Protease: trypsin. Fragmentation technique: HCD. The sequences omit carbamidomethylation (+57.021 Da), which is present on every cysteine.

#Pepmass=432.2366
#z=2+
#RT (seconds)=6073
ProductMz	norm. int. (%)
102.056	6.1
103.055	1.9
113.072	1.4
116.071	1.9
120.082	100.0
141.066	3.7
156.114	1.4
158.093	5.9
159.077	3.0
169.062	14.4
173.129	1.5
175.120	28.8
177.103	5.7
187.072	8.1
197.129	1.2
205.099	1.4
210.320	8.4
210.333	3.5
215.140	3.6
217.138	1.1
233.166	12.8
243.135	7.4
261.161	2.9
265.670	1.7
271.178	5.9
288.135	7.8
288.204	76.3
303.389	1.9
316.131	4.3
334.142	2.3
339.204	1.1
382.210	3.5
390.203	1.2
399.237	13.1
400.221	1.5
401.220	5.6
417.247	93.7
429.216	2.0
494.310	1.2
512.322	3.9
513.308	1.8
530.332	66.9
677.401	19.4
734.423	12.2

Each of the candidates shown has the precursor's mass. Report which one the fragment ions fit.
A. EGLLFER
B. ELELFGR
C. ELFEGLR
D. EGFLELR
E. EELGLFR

Which one? D, EGFLELR. The matched b and y ions number 5 for A, 3 for B, 5 for C, 10 for D and 2 for E.

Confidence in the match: 99%
Fragment annotation:
175.120 → y1
288.204 → y2
417.247 → y3
530.332 → y4
265.670 → y4(2+)
677.401 → y5
339.204 → y5(2+)
734.423 → y6
187.072 → b2
334.142 → b3
158.093 → y1-NH3
271.178 → y2-NH3
399.237 → y3-H2O
400.221 → y3-NH3
512.322 → y4-H2O
513.308 → y4-NH3
169.062 → b2-H2O
316.131 → b3-H2O
429.216 → b4-H2O
102.056 → a1
159.077 → a2
177.103 → int. GF-CO
205.099 → int. GF
215.140 → int. LE-CO
233.166 → int. FL-CO
243.135 → int. LE
261.161 → int. FL
390.203 → int. FLE
120.082 → imm F